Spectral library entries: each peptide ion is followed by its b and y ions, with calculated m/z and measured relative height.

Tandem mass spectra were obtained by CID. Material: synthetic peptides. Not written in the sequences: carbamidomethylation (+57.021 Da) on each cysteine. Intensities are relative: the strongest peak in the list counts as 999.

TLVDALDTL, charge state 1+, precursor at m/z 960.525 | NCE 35
1. 314.207=7 "b3"
2. 348.177=9 "y3"
3. 429.234=36 "b4"
4. 461.261=20 "y4"
5. 500.271=167 "b5"
6. 532.298=48 "y5"
7. 613.356=391 "b6"
8. 647.325=76 "y6"
9. 728.383=571 "b7"
10. 746.393=87 "y7"
11. 829.430=999 "b8"
12. 859.477=1 "y8"

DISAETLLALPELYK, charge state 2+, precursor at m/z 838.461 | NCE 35
1. 310.176=24 "y2"
2. 316.150=4 "b3"
3. 387.187=1 "b4"
4. 417.242=1 "y7++"
5. 423.260=34 "y3"
6. 516.230=19 "b5"
7. 530.326=4 "y9++"
8. 552.303=8 "y4"
9. 617.278=30 "b6"
10. 645.371=2 "y11++"
11. 649.356=999 "y5"
12. 724.406=9 "y13++"
13. 730.362=150 "b7"
14. 762.440=677 "y6"
15. 833.477=41 "y7"
16. 843.446=13 "b8"
17. 914.483=478 "b9"
18. 946.561=326 "y8"
19. 1027.567=540 "b10"
20. 1059.645=56 "y9"
21. 1124.620=5 "b11"
22. 1160.693=59 "y10"
23. 1253.662=12 "b12"
24. 1289.735=24 "y11"
25. 1360.772=4 "y12"
26. 1366.746=31 "b13"
27. 1447.804=10 "y13"
28. 1529.810=27 "b14"

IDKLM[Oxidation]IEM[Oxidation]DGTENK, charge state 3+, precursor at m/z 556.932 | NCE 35
1. 179.110=1 "b3++"
2. 229.118=75 "b2"
3. 246.127=5 "y4++"
4. 261.156=91 "y2"
5. 309.170=15 "b5++"
6. 332.151=9 "y6++"
7. 357.213=30 "b3"
8. 365.712=24 "b6++"
9. 390.198=45 "y3"
10. 405.669=96 "y7++"
11. 430.233=164 "b7++"
12. 470.190=107 "y8++"
13. 470.297=107 "b4"
14. 491.246=59 "y4"
15. 503.751=90 "b8++"
16. 526.732=212 "y9++"
17. 548.267=220 "y5"
18. 589.775=23 "b10++"
19. 600.250=70 "y10++"
20. 617.333=189 "b5"
21. 640.299=25 "b11++"
22. 656.792=103 "y11++"
23. 663.294=250 "y6"
24. 704.820=81 "b12++"
25. 720.839=655 "y12++"
26. 730.417=157 "b6"
27. 761.842=24 "b13++"
28. 778.353=999 "y13++"
29. 810.330=259 "y7"
30. 859.459=77 "b7"
31. 939.372=47 "y8"
32. 1006.495=7 "b8"
33. 1052.456=23 "y9"
34. 1121.522=2 "b9"
35. 1178.543=1 "b10"
36. 1279.591=1 "b11"
37. 1312.576=2 "y11"